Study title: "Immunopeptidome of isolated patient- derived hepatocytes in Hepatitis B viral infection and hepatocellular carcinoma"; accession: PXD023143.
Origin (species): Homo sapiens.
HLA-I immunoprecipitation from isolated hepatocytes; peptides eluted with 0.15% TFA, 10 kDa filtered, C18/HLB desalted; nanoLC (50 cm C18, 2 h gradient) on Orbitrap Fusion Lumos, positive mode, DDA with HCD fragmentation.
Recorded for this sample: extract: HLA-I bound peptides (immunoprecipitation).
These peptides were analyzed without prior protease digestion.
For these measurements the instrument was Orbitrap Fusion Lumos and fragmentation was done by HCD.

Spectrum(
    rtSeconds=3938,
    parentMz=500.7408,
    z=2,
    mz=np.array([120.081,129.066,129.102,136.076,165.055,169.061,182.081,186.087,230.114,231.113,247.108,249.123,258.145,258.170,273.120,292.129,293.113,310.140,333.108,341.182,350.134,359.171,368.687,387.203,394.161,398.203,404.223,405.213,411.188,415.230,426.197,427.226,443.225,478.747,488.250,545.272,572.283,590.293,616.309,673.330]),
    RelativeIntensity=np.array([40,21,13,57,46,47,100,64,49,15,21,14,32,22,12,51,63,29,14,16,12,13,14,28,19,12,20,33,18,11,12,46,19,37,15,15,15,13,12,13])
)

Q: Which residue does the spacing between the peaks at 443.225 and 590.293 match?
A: Subtraction gives 147.068, which matches the residue mass of phenylalanine (F) (147.068).

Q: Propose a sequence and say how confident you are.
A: GQSGLFTQY
P(correct): 99%
Runners-up: none in contention

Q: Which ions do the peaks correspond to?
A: 182.08 y1+ | 310.14 y2+ | 411.19 y3+ | 186.09 b2+ | 273.12 b3+ | 443.23 b5+ | 590.29 b6+ | 292.13 y2-H2O+ | 293.11 y2-NH3+ | 394.16 y3-NH3+ | 169.06 b2-NH3+ | 426.20 b5-NH3+ | 572.28 b6-H2O+ | 673.33 b7-H2O+ | 415.23 a5+ | 230.11 internal TQ | 231.11 internal FT-H2O | 249.12 internal FT | 258.15 internal SGL | 405.21 internal SGLF | 120.08 imm F | 136.08 imm Y

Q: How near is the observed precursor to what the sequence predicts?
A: The calculated m/z equals 500.7404; accordingly, the error equals +0.9 ppm.

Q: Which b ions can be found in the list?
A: b2, b3, b5 and b6.

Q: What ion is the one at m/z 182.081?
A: m/z: 182.081 | Ion: y1+ | Description: the last residue (Y), charge 1+